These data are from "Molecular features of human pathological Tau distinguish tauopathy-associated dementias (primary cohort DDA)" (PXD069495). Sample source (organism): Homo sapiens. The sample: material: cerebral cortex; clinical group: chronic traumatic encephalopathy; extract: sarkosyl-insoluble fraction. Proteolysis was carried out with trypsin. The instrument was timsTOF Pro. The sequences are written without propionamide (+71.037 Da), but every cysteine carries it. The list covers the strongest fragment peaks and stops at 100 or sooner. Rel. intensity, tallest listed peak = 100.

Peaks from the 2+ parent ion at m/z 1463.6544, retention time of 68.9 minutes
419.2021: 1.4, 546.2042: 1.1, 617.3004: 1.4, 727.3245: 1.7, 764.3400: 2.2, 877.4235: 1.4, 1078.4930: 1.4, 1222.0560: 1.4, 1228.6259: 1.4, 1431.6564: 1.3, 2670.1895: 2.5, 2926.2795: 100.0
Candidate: QEPLGSDSEGVNCLAYDEAIM(ox)AQQDR
Reliability: 60%
Other contenders: something unlisted 40%
Assignments: 617.3004 y5; 764.3400 y6; 877.4235 y7; 727.3245 b7; 2926.2795 precursor